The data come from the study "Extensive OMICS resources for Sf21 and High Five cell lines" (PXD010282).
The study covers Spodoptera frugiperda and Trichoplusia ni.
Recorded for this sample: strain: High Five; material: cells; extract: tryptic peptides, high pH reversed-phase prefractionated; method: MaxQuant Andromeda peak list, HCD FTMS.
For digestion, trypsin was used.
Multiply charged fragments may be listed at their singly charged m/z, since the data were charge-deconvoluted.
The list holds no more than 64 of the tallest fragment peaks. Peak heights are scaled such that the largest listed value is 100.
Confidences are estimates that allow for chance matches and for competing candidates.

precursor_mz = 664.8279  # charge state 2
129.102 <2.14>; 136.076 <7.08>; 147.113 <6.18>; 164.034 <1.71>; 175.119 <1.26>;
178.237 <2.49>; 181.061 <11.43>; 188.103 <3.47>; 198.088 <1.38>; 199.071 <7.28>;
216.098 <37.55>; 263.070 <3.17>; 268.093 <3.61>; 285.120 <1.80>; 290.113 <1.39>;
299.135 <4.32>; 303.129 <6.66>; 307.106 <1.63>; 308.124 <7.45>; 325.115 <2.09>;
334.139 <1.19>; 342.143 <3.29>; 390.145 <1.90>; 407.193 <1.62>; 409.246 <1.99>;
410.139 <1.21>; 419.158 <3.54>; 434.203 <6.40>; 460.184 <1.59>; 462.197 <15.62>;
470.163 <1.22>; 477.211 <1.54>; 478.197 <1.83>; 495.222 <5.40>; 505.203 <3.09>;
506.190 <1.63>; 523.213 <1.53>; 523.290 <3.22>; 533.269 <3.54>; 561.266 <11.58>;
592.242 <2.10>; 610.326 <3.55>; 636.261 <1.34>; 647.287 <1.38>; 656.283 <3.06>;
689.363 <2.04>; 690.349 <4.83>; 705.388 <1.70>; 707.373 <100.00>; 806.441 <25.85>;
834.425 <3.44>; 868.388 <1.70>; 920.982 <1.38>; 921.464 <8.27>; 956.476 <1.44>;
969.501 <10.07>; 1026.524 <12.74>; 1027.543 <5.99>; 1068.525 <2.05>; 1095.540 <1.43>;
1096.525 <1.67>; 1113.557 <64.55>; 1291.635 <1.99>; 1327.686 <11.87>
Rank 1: SQSGYVPSNYVK
Estimated confidence: 99%
Modified residues: none; Molecular formula: C59H89N15O20; Theoretical neutral mass: 1327.6408 Da; Precursor mass error: +0.3 ppm; Neutral mass: 1327.641 Da
Peak assignments: y1-H2O (129.10), imm(Y) (136.08), y1 (147.11), a2 (188.10), b2-H2O (198.09), b2-NH3 (199.07), b2 (216.10), b3-H2O (285.12), internal-SGY-H2O (290.11), internal-PSN (299.14), b3 (303.13), internal-SGY (308.12), b4-H2O (342.14), internal-SGYV (407.19), y3 (409.25), internal-PSNY (462.20), a5 (495.22), b5-H2O (505.20), b5-NH3 (506.19), b5 (523.21), y4 (523.29), internal-PSNYV (561.27), y5 (610.33), y6-H2O (689.36), y6-NH3 (690.35), y6 (707.37), y7 (806.44), y8 (969.50), y9 (1026.52), y10-H2O (1095.54), y10-NH3 (1096.53), y10 (1113.56)